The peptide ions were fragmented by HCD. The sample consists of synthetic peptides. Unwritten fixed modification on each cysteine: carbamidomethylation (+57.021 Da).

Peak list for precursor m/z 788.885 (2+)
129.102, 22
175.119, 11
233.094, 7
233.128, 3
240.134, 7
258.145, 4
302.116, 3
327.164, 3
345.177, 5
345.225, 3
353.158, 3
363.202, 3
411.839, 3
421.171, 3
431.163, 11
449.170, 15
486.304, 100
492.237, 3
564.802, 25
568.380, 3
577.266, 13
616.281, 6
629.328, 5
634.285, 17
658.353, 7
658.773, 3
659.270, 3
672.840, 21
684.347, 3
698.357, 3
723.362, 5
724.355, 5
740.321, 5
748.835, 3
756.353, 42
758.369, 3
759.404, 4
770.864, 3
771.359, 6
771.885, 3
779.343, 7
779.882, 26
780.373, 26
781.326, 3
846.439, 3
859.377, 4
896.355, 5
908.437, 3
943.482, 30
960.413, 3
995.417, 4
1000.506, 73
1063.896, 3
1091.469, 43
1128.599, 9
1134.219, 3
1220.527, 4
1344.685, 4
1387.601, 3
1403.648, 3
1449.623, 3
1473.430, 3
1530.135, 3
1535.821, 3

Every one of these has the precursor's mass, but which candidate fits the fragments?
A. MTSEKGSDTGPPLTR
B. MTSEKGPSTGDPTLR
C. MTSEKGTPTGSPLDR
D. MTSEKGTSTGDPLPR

B, MTSEKGPSTGDPTLR. Series b and y, matched ions: 15 for A, 18 for B, 13 for C and 13 for D.

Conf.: 99%
Interpreted peaks: 486.304 (y4), 1000.506 (y10), 1091.469 (b11), 943.482 (y9), 779.882 (prec-H2O++), 780.373 (prec-NH3++), 564.802 (y11++), 672.840 (y13++), 634.285 (b6), 449.170 (b4), 577.266 (b5), 431.163 (b4-H2O), 175.119 (y1), 1128.599 (y11), 233.094 (b2), 240.134 (int. EK-H2O), 658.353 (y6), 616.281 (b6-H2O), 629.328 (y12++), 723.362 (y14++), 345.177 (int. SEK), 759.404 (y7), 1344.685 (y13), 258.145 (int. EK), 492.237 (y10-NH3++), 302.116 (b3-H2O), 327.164 (int. SEK-H2O), 846.439 (y8)